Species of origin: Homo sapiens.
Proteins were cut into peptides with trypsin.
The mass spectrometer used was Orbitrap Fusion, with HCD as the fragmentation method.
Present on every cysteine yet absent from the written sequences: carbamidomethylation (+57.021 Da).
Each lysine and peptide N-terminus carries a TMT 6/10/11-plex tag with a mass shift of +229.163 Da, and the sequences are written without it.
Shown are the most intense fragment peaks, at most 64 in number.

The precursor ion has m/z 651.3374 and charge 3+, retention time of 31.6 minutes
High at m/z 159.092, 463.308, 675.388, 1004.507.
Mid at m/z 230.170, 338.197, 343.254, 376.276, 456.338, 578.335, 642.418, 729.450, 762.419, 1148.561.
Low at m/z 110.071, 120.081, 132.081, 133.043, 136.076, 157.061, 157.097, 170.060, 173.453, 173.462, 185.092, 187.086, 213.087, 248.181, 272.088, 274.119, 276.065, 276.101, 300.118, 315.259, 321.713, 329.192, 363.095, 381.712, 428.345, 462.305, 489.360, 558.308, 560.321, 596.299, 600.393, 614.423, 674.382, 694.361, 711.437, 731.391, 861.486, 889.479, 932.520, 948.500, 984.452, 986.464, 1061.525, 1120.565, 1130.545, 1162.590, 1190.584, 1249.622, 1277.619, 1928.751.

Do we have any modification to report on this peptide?
Nope.

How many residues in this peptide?
Residue count: 12.

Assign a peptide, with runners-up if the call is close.
* IIWSCDWSPDSK	secure

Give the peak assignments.
133.043: immonium C(cam) | 157.097: internal-SP-28 | 159.092: immonium W | 185.092: internal-SP | 213.087: internal-PD | 230.170: whole tag | 274.119: internal-WS | 276.065: internal-CD | 300.118: internal-SPD | 315.259: a1 | 329.192: y4-18^2 | 338.197: y4^2 | 343.254: b1 | 363.095: internal-SCD | 376.276: y1 | 381.712: y5^2 | 428.345: a2 | 456.338: b2 | 463.308: y2 | 560.321: y3-18 | 578.335: y3 | 614.423: a3 | 642.418: b3 | 675.388: y4 | 711.437: b4-18 | 729.450: b4 | 762.419: y5 | 861.486: a5 | 889.479: b5 | 948.500: y6 | 1004.507: b6 | 1162.590: a7 | 1190.584: b7 | 1249.622: a8 | 1277.619: b8